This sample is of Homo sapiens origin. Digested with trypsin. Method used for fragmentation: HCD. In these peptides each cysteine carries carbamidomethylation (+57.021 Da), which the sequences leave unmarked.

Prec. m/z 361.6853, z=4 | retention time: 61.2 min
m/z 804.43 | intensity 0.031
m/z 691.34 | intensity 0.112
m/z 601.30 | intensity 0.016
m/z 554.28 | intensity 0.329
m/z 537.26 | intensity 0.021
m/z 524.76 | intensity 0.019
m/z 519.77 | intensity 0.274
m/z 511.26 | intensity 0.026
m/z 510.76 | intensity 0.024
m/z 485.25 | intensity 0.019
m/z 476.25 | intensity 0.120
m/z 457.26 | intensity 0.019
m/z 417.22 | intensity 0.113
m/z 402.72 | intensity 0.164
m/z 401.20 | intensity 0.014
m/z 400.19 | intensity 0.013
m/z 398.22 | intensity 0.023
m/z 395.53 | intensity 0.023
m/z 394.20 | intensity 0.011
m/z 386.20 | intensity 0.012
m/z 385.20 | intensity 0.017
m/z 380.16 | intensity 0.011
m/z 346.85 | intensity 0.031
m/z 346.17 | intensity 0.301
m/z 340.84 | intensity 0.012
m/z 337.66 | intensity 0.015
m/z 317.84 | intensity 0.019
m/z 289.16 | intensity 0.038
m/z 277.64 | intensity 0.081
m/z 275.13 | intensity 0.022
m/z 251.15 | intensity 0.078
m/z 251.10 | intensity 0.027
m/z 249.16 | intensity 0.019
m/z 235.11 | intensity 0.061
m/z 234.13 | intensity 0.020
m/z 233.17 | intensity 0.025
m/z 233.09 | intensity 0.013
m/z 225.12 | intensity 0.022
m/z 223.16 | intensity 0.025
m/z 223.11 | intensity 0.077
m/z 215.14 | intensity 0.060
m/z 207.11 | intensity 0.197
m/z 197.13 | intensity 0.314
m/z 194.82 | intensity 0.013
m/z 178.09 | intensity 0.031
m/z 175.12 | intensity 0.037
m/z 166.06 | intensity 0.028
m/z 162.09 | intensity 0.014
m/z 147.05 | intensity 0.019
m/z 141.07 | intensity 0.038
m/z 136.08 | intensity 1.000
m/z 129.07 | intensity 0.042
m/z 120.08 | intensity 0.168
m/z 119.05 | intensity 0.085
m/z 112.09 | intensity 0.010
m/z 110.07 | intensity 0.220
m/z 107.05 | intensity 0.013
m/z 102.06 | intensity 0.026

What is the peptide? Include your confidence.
{"ELYSFLHHQNR": "99%"}

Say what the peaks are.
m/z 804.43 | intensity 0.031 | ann y6+
m/z 691.34 | intensity 0.112 | ann y5+
m/z 601.30 | intensity 0.016 | ann y9++
m/z 554.28 | intensity 0.329 | ann y4+
m/z 537.26 | intensity 0.021 | ann y4-NH3+
m/z 524.76 | intensity 0.019 | ann ?
m/z 519.77 | intensity 0.274 | ann y8++
m/z 511.26 | intensity 0.026 | ann y8-NH3++
m/z 510.76 | intensity 0.024 | ann y8-H2O++
m/z 485.25 | intensity 0.019 | ann internal SFLH
m/z 476.25 | intensity 0.120 | ann y7++
m/z 457.26 | intensity 0.019 | ann ?
m/z 417.22 | intensity 0.113 | ann y3+
m/z 402.72 | intensity 0.164 | ann y6++
m/z 401.20 | intensity 0.014 | ann y9+++
m/z 400.19 | intensity 0.013 | ann y3-NH3+
m/z 398.22 | intensity 0.023 | ann internal FLH
m/z 395.53 | intensity 0.023 | ann ?
m/z 394.20 | intensity 0.011 | ann y6-NH3++
m/z 386.20 | intensity 0.012 | ann ?
m/z 385.20 | intensity 0.017 | ann ?
m/z 380.16 | intensity 0.011 | ann ?
m/z 346.85 | intensity 0.031 | ann y8+++
m/z 346.17 | intensity 0.301 | ann y5++
m/z 340.84 | intensity 0.012 | ann ?
m/z 337.66 | intensity 0.015 | ann y5-NH3++
m/z 317.84 | intensity 0.019 | ann y7+++
m/z 289.16 | intensity 0.038 | ann y2+
m/z 277.64 | intensity 0.081 | ann y4++
m/z 275.13 | intensity 0.022 | ann internal HH
m/z 251.15 | intensity 0.078 | ann internal LH
m/z 251.10 | intensity 0.027 | ann internal YS
m/z 249.16 | intensity 0.019 | ann ?
m/z 235.11 | intensity 0.061 | ann internal SF
m/z 234.13 | intensity 0.020 | ann ?
m/z 233.17 | intensity 0.025 | ann ?
m/z 233.09 | intensity 0.013 | ann internal YS-H2O
m/z 225.12 | intensity 0.022 | ann b2-H2O+
m/z 223.16 | intensity 0.025 | ann internal LH-CO
m/z 223.11 | intensity 0.077 | ann internal YS-CO
m/z 215.14 | intensity 0.060 | ann a2+
m/z 207.11 | intensity 0.197 | ann internal SF-CO
m/z 197.13 | intensity 0.314 | ann ?
m/z 194.82 | intensity 0.013 | ann ?
m/z 178.09 | intensity 0.031 | ann ?
m/z 175.12 | intensity 0.037 | ann y1+
m/z 166.06 | intensity 0.028 | ann ?
m/z 162.09 | intensity 0.014 | ann ?
m/z 147.05 | intensity 0.019 | ann ?
m/z 141.07 | intensity 0.038 | ann ?
m/z 136.08 | intensity 1.000 | ann immonium Y
m/z 129.07 | intensity 0.042 | ann ?
m/z 120.08 | intensity 0.168 | ann immonium F
m/z 119.05 | intensity 0.085 | ann ?
m/z 112.09 | intensity 0.010 | ann immonium R-NH3
m/z 110.07 | intensity 0.220 | ann immonium H
m/z 107.05 | intensity 0.013 | ann ?
m/z 102.06 | intensity 0.026 | ann a1+

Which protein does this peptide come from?
Uridylate-specific endoribonuclease (ENDOU, P21128), residues 242 to 252.

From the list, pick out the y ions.
y1, y2, y3, y4, y5, y6, y7, y8 and y9.

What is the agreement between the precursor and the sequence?
Calc. m/z 361.6837, error +4.6 ppm.

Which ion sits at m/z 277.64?
The signal at m/z 277.64 corresponds to y4++, namely the last 4 residues (HQNR), charge 2+.